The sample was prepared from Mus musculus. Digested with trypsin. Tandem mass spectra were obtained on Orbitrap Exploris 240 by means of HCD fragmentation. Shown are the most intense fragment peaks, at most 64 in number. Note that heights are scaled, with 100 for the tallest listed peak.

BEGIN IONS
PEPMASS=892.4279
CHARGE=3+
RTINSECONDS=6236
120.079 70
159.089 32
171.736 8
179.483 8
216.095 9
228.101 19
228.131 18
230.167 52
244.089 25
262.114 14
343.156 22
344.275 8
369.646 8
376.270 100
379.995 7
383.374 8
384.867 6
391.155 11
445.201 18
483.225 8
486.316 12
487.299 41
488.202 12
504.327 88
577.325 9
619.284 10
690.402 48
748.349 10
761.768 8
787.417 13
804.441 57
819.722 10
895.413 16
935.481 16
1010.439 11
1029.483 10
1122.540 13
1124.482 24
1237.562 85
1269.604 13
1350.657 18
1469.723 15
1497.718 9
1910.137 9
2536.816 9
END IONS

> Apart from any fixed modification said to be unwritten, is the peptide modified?
Reportable modification: yes; a TMT 6/10/11-plex tag on K19.

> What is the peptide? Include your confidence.
  INDFFLRSEDLFNEMNWQK(+229.16): 99%

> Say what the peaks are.
376.270  y1
504.327  y2
690.402  y3
804.441  y4
935.481  y5
228.131  b2
343.156  b3
1122.540  b9
1237.562  b10
1350.657  b11
1497.718  b12
486.316  y2-18
487.299  y2-17
787.417  y4-17
619.284  b5-18
1469.723  a12
216.095  internal NE-28
244.089  internal NE
262.114  internal FN
391.155  internal FNE
488.202  internal RSED
120.079  imm(F)
159.089  imm(W)
230.167  tag ion

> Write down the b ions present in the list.
b2, b3, b9, b10, b11 and b12.

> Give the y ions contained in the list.
y1, y2, y3, y4 and y5.